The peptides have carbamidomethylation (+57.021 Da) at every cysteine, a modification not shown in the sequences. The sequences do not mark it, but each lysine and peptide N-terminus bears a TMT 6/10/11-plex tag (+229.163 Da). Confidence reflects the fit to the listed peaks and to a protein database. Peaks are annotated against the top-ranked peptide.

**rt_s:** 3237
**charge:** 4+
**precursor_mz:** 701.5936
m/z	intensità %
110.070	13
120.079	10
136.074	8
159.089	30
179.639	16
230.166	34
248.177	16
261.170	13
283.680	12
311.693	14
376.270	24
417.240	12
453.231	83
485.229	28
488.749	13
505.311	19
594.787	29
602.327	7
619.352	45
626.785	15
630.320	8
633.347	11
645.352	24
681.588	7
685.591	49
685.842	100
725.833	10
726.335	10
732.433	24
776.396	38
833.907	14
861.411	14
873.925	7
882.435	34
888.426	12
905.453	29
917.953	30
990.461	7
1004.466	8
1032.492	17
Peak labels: 376.270: y1 +K; 505.311: y2 +E; 619.352: y3 +N; 732.433: y4 +L; 645.352: y8 2+; 776.396: y10 2+ +FD; 833.907: y11 2+ +D; 882.435: y12 2+ +P; 917.953: y13 2+ +A; 485.229: b6 2+; 626.785: b9 2+ +APD; 602.327: y3-NH3; 873.925: y12-NH3 2+; 633.347: b3-NH3; 905.453: b6-CH4SO; 685.591: prec-CH4SO 4+; 120.079: F immonium; 136.074: Y immonium; 159.089: W immonium; 230.166: intact tag; 685.842: prec-CH4SO 4+ M+1
Proposed peptide: RYTM(+15.99)GDAPDFDRSQWLNEK [99%]
Elemental formula: C117[13C]8H189N31[15N]2O38S
Intensity explained: 65%
Cleavages seen: 9 of 18
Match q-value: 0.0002
Observed mass: 2802.345 Da

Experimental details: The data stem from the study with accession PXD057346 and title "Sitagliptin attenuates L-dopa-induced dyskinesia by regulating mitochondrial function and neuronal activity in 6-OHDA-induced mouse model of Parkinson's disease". Organism of origin: Mus musculus. The sample: run type: fraction series; material: striatum; mixed conditions: vehicle + L-dopa and sitagliptin + L-dopa; fraction: fraction 11. Peptides were produced with trypsin as the protease. Instrument = Orbitrap Exploris 240; fragmentation = HCD.